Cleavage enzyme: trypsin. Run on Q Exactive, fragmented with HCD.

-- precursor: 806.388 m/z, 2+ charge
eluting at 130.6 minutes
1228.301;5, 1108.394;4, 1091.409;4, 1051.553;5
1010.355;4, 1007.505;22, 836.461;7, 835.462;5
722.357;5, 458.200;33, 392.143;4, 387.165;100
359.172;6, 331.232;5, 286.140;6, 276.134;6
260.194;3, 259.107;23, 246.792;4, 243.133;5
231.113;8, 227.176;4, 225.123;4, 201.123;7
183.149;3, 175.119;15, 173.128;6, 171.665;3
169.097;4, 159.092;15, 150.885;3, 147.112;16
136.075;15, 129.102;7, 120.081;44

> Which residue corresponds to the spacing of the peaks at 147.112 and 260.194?
They sit 113.082 apart, and that matches leucine or isoleucine (L/I) (residue mass 113.084).

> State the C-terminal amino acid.
It is lysine (K).

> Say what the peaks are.
120.081 immonium F, 129.102 y1-H2O, 147.112 y1, 231.113 a2, 259.107 b2, 260.194 y2, 276.134 int(FQ), 286.140 int(GDL), 331.232 y3, 359.172 a3, 387.165 b3, 392.143 int(FDE), 458.200 b4, 835.462 y7, 1007.505 y9

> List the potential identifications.
(-17.03)-QFQAFGDLFDEAIK - confident, 99%